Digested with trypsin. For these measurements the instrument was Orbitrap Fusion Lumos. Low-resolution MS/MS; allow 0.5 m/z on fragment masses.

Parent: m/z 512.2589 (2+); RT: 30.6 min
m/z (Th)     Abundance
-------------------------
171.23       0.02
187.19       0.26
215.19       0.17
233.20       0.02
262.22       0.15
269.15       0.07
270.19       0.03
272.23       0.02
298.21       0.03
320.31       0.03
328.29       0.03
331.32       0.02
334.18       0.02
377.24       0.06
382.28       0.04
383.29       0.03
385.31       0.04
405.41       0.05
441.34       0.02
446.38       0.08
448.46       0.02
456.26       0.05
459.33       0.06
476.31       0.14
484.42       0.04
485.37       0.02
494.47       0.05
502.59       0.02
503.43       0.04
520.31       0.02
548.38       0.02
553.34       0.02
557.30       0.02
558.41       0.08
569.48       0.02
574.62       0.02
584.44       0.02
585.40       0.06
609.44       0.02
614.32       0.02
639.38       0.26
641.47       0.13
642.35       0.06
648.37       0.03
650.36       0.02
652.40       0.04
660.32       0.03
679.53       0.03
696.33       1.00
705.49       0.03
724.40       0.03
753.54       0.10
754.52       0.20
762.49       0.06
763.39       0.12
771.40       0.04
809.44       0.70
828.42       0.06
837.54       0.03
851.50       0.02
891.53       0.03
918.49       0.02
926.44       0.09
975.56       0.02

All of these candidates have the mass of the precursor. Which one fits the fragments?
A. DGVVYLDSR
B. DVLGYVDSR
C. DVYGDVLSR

Answer: B, DVLGYVDSR.

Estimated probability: 99%
Ions assigned:
187.19,a2
215.19,b2
262.22,y2
320.31,y5++
328.29,b3
377.24,y3
385.31,b4
459.33,y4-NH3
476.31,y4
520.31,a5
548.38,b5
639.38,y5
696.33,y6
762.49,b7
809.44,y7
891.53,y8-NH3